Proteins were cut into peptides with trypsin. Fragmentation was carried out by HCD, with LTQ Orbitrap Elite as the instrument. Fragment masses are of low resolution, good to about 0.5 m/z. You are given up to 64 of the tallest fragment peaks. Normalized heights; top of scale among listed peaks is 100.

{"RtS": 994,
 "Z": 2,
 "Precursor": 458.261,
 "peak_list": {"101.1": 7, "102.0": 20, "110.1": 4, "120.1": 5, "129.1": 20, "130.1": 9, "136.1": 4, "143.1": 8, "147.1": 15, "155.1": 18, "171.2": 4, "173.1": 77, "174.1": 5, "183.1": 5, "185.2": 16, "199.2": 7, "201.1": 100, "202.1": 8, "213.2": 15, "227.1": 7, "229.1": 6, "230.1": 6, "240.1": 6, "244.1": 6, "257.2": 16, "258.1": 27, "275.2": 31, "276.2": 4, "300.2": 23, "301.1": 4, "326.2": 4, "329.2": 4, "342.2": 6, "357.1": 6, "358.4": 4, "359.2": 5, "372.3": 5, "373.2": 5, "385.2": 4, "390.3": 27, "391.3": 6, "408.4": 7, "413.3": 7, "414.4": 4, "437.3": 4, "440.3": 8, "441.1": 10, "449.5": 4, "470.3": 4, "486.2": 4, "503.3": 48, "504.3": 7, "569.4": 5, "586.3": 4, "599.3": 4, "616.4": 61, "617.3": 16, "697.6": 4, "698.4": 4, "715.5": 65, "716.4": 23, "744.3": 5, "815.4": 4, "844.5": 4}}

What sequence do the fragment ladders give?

Precursor m/z 458.261, charge 2+, neutral mass 914.507 Da.

The y ions, taken from the C-terminus, build up from water plus a proton (19.018):
y1 147.1: +128.1 = K/Q
y2 275.2: +128.1 = K/Q
y3 390.3: +115.1 = D
y4 503.3: +113.0 = L/I
y5 616.4: +113.1 = L/I
y6 715.5: +99.1 = V
y7 844.5: +129.0 = E
From the final y ion to the full peptide (MH+): 71.0 = A

The b series goes from the N-terminus, and its starting value is a proton (1.007):
b2 201.1: +200.1 = a gap that fits A + E, or C + P, or L/I + S, or T + V (order open)
b3 300.2: +99.1 = V
b4 413.3: +113.1 = L/I

Matched to AEVLLDQK, 914.507 Da calc. These steps cannot tell L from I or K from Q.

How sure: 99%
Fragment assignments:
b_2 201.1
a_2 173.1
y_6 715.5
y_5 616.4
y_4 503.3
y_2 275.2
y_3 390.3
y_2-NH3 258.1
y_6 iso1 716.4
b_3 300.2
y_1-H2O 129.1
y_5 iso1 617.3
y_2-H2O 257.2
y_1 147.1
b_4 413.3
y_4 iso1 504.3
y_3 iso1 391.3
b_2-H2O 183.1
y_7 844.5
y_4-NH3 486.2
y_5-NH3 599.3